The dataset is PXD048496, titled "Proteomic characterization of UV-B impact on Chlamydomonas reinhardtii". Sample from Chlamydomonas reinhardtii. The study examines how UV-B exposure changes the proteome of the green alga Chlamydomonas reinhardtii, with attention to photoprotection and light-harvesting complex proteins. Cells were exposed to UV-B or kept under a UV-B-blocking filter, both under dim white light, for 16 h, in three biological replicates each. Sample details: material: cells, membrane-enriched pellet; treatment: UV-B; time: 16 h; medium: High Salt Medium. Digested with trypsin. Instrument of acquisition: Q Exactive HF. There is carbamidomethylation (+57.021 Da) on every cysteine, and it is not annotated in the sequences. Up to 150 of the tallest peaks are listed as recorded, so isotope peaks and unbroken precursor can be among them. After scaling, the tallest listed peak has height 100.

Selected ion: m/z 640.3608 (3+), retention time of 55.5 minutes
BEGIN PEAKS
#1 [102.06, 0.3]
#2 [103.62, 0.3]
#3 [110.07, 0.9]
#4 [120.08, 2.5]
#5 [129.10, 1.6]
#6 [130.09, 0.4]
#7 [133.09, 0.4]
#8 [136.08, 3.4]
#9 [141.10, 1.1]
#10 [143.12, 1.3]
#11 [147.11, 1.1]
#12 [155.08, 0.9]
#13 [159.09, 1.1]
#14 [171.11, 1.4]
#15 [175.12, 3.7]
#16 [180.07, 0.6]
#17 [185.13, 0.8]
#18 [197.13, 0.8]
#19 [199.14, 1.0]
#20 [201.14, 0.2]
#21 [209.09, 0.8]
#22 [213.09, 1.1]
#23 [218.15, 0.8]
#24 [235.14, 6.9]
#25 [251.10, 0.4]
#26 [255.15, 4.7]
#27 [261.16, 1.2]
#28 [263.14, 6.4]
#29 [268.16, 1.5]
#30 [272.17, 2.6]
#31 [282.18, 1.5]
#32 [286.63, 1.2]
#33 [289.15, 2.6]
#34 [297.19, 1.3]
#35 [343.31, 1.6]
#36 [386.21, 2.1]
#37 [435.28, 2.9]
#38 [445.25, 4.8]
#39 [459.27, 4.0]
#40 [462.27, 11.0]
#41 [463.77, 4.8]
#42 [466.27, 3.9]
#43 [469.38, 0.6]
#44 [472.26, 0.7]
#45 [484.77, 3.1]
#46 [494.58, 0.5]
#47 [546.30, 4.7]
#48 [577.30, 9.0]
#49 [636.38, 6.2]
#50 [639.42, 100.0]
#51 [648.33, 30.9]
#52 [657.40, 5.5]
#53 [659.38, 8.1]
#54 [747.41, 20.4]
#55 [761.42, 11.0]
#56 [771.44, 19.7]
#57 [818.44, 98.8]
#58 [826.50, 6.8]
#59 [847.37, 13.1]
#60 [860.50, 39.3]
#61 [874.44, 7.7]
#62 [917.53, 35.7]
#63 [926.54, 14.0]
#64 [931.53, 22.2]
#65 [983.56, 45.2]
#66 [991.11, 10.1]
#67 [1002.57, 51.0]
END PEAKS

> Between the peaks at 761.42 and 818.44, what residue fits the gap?
Difference 57.02, in line with glycine (G) (residue mass 57.02).

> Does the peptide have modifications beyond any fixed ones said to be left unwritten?
Modifications to report: none.

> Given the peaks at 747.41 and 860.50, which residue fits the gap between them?
Subtraction gives 113.09, which matches the residue mass of leucine or isoleucine (L/I) (113.08).

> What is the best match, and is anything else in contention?
LALHPASGLAAVGLADSSIR
Assignment confidence: 99%
Next best: none

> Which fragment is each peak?
imm H (110.07), int GL-CO (143.12), int GL (171.11), y1 (175.12), b2 (185.13), y5++ (289.15), b4 (435.28), y4-NH3 (445.25), y4 (462.27), b10++ (466.27), y5 (577.30), b14++ (636.38), y6 (648.33), b8 (747.41), y7 (761.42), y8 (818.44), b9 (860.50), b10 (931.53), b11 (1002.57)

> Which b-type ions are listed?
b2, b4, b8, b9, b10, b11 and b14.

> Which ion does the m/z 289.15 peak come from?
m/z 289.15 = y5++; the last 5 residues (DSSIR), charge 2+.